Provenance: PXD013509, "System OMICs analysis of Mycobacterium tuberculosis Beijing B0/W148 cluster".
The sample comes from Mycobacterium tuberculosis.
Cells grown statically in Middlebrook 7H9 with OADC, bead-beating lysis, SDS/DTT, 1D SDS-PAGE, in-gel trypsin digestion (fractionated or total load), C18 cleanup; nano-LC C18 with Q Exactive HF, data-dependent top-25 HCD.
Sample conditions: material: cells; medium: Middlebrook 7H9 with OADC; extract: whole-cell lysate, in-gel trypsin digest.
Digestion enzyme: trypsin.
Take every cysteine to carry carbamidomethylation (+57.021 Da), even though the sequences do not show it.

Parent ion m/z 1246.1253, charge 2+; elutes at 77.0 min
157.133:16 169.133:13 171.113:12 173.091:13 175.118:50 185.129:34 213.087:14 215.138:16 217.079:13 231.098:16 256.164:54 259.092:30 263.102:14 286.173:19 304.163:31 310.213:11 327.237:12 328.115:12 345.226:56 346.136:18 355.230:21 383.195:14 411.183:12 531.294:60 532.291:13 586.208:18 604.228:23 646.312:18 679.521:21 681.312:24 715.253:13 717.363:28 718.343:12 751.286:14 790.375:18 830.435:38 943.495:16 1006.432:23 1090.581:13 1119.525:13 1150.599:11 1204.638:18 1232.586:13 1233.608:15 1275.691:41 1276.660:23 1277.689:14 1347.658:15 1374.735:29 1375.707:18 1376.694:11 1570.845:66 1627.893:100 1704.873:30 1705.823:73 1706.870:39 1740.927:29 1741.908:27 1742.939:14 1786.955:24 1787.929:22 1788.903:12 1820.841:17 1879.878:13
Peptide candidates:
1) EEFDTELGPVVANFLLADEINR (very high, 99%)
Modified residues: none
Formula: C111H171N27O38
Precursor error: +3.3 ppm
Intensity explained: 35%
Backbone bonds with an ion: 13 of 21
Protein match: Chaperone MoxR1 (moxR1, Q79FN7)
Species: Mycobacterium tuberculosis
Neutral mass: 2490.236 Da
Stretches of unproven order: F3-E6, P9-V10, F14-L15, E19-N21
Assigned peaks: {"175.118": "y1", "231.098": "a2", "259.092": "b2", "531.294": "y4", "604.228": "b5-H2O", "646.312": "y5", "717.363": "y6", "751.286": "b6", "830.435": "y7", "1090.581": "y9", "1204.638": "y10", "1275.691": "y11", "1374.735": "y12", "1570.845": "y14", "1627.893": "y15"}